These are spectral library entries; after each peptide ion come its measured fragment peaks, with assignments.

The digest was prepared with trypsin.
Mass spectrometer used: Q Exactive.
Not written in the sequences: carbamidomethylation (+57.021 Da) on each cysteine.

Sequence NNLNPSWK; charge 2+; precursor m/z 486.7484
- 70.066;282 P immonium
- 72.082;267
- 72.795;32
- 80.660;32
- 84.045;31
- 84.082;169 K-NH3 immonium
- 86.097;999 L/I immonium
- 87.056;221 a1
- 88.040;250
- 89.072;47
- 89.871;28
- 100.755;28
- 101.072;127
- 102.055;29
- 104.053;29
- 110.072;120
- 113.743;43
- 120.081;47
- 129.102;177 y1-H2O
- 130.086;43 y1-NH3
- 136.076;97
- 143.118;31
- 145.097;96
- 147.113;131 y1
- 159.092;94 W immonium
- 171.113;117
- 171.149;28
- 172.298;30
- 173.092;50
- 175.119;134
- 183.077;31
- 184.072;131
- 200.103;156
- 200.139;40
- 204.279;48
- 204.286;352
- 204.291;48
- 204.299;44
- 212.067;168 b2-NH3
- 215.139;36
- 217.119;30
- 229.093;200 b2
- 242.150;87
- 274.188;29
- 304.330;95
- 313.187;42
- 325.151;31 b3-NH3
- 333.192;90 y2
- 342.178;34 b3
- 378.132;28
- 420.225;28 y3
- 447.231;49
- 482.309;33
- 489.279;30
- 517.278;257 y4
- 546.300;46
- 560.315;147
- 631.319;98 y5
- 659.382;27
- 671.349;43
- 688.374;104
- 700.344;52
- 744.404;90 y6
- 858.479;43
Certainty: 99%

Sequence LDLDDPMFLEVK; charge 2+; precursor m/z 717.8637
- 104.053;56 M immonium
- 120.081;60 F immonium
- 129.102;138 y1-H2O
- 130.086;68 y1-NH3
- 147.113;201 y1
- 157.134;78
- 183.113;345
- 185.092;12
- 201.106;41 int(PM-CO)
- 201.123;755 a2
- 204.053;19
- 204.058;137
- 217.137;14
- 229.101;89 int(PM)
- 229.119;999 b2
- 231.061;20 int(DD)
- 233.165;20 int(FL-CO)
- 243.134;36 int(LE)
- 246.127;15
- 246.181;221 y2
- 261.160;39 int(FL)
- 279.116;18 int(MF)
- 296.197;48
- 304.331;35
- 314.207;17 a3
- 324.191;14 b3-H2O
- 326.134;16
- 342.203;71 b3
- 344.127;43 int(DPM)
- 344.145;283 int(DLD)
- 357.214;126 y3-H2O
- 367.235;15
- 375.224;127 y3
- 376.169;139 int(PMF)
- 390.202;42 int(FLE)
- 457.212;15
- 457.229;71 b4
- 459.155;28 int(DDPM)
- 459.172;80 int(DLDD)
- 461.257;41
- 487.202;15
- 488.308;190 y4
- 489.253;64 int(PMFL)
- 491.196;56 int(DPMF)
- 554.246;18 b5-H2O
- 572.289;15
- 590.300;32
- 604.279;57
- 606.223;50
- 618.296;164 int(PMFLE)
- 635.377;191 y5
- 689.369;19
- 733.322;70
- 766.418;73 y6
- 832.392;49
- 845.458;35 y7-H2O
- 848.350;68
- 863.470;816 y7
- 947.417;51 b8
- 961.434;15
- 978.498;173 y8
- 1093.525;258 y9
- 1206.608;121 y10
- 1321.639;77 y11
Certainty: 99%

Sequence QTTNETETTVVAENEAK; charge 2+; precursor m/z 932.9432
- 129.419;68
- 130.086;89 y1-NH3
- 132.941;74
- 134.932;62
- 140.071;149
- 143.466;68
- 147.113;146 y1
- 147.438;61
- 179.923;68
- 184.108;109
- 185.092;348
- 186.419;85
- 195.076;104
- 198.088;72 int(TN-H2O)
- 202.118;210 a2
- 203.873;75
- 212.103;90 b2-H2O
- 213.087;282 b2-NH3
- 213.683;76
- 215.046;68
- 216.098;483 int(TN)
- 218.150;143 y2
- 226.082;85 int(NE-H2O)
- 226.786;67
- 230.114;440 b2
- 240.558;64
- 244.093;171 int(NE)
- 269.536;66
- 284.765;82
- 295.140;123
- 299.134;107
- 313.150;93 b3-H2O
- 327.129;93 int(TNE-H2O)
- 345.140;110 int(TNE)
- 362.179;80
- 374.240;150
- 383.156;134
- 428.178;276 b4-NH3
- 461.236;379 y4
- 556.236;156 b5-H2O
- 557.220;522 b5-NH3
- 590.278;317 y5
- 640.258;127
- 654.030;86
- 661.316;999 y6
- 760.383;667 y7
- 859.452;330 y8
- 938.382;73
- 960.500;154 y9
- 1061.549;504 y10
- 1092.610;85
- 1190.588;391 y11
- 1291.635;490 y12
- 1420.674;94 y13
- 1534.721;128 y14
- 1551.987;80
- 1635.770;107 y15
- 1904.168;79
Certainty: 99%

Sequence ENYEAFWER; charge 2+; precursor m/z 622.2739
- 86.097;780
- 87.056;36 N immonium
- 88.040;37
- 89.864;26
- 100.747;26
- 101.072;130
- 102.056;249 a1
- 104.053;43
- 110.072;139
- 116.071;27
- 119.050;26
- 120.081;286 F immonium
- 129.066;34
- 129.103;150
- 130.065;34
- 130.087;87
- 133.061;87
- 136.076;999 Y immonium
- 143.118;70
- 147.113;156
- 158.093;41 y1-NH3
- 159.092;154 W immonium
- 166.086;27
- 173.129;31
- 175.119;436 y1
- 181.061;98
- 183.113;29
- 185.165;37
- 187.145;460
- 198.087;40
- 199.072;112
- 201.087;25 int(EA)
- 201.124;82
- 204.140;28
- 204.146;213
- 204.152;67
- 204.156;87
- 204.160;62
- 209.056;97
- 215.139;99
- 216.099;85 a2
- 226.083;274 b2-H2O
- 226.119;25
- 227.067;68 b2-NH3
- 229.119;38
- 234.145;36
- 244.093;333 b2
- 293.113;132 int(YE)
- 304.162;109 y2
- 304.331;82
- 316.129;34 int(WE)
- 344.124;213
- 361.151;96
- 389.146;100 b3-H2O
- 407.156;28 b3
- 473.214;39 y3-NH3
- 490.241;275 y3
- 501.163;24
- 518.189;39 b4-H2O
- 637.310;270 y4
- 708.348;514 y5
- 819.377;32 y6-H2O
- 837.391;258 y6
- 1000.456;167 y7
Certainty: 99%

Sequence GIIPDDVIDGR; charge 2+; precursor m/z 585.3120
- 84.045;25
- 84.081;43
- 86.097;999 L/I immonium
- 88.040;17 D immonium
- 101.071;32
- 102.056;31
- 104.053;24
- 110.072;26
- 120.081;110
- 129.102;72
- 130.086;21
- 131.082;22
- 133.061;22
- 136.076;52
- 141.102;16
- 143.118;152 a2
- 147.113;33
- 155.082;21
- 165.102;20
- 171.113;178 b2
- 173.129;26
- 175.119;43 y1
- 183.149;10
- 185.092;32 int(PD-CO)
- 187.144;34
- 201.123;27
- 213.087;59 int(PD)
- 217.137;37
- 232.141;230 y2
- 239.176;18
- 244.093;22
- 245.132;19
- 259.108;16
- 284.197;21 b3
- 304.345;10
- 316.169;19
- 328.114;65 int(PDD)
- 347.168;25 y3
- 399.188;29
- 427.182;30 int(PDDV)
- 443.717;26 y8++
- 460.251;60 y4
- 466.278;39
- 559.320;77 y5
- 674.347;116 y6
- 682.415;21
- 684.382;22
- 789.375;98 y7
- 886.427;315 y8
- 925.526;18
Certainty: 99%

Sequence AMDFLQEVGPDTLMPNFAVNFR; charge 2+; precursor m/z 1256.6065
- 173.203;29
- 173.874;32
- 175.119;151 y1
- 193.039;32
- 203.085;66 b2
- 206.518;30
- 212.104;33 int(PN)
- 242.150;68 int(LQ)
- 247.075;46 int(MD)
- 258.109;196 int(QE)
- 263.103;118 int(DF)
- 318.112;398 b3
- 322.188;75 y2
- 357.177;51 int(QEV)
- 362.106;29
- 371.193;35 int(LQE)
- 376.187;72 int(DFL)
- 389.219;58 int(FLQ)
- 394.144;57 int(MDF)
- 397.171;35
- 419.204;39 y3-NH3
- 436.231;174 y3
- 437.186;156 a4
- 447.225;71
- 457.282;28
- 465.180;121 b4
- 466.086;32
- 488.254;30
- 518.262;45 int(FLQE)
- 528.215;32
- 533.245;53
- 535.299;66 y4
- 550.271;42 a5
- 578.265;68 b5
- 606.337;147 y5
- 625.584;32
- 670.502;31
- 685.866;31
- 704.326;38
- 706.323;54 b6
- 733.209;54
- 753.404;63 y6
- 817.355;41 b7-H2O
- 835.365;120 b7
- 947.473;42 y8-NH3
- 964.501;811 y8
- 964.616;35
- 1095.540;246 y9
- 1097.241;32
- 1208.624;58 y10
- 1309.672;204 y11
- 1310.679;221 y11 13C
- 1419.187;33
- 1521.756;397 y13
- 1578.673;41
- 1578.777;999 y14
- 1655.097;37
- 1677.842;369 y15
- 1806.880;128 y16
- 1935.939;49
- 2055.964;34
- 2297.589;52
Certainty: 99%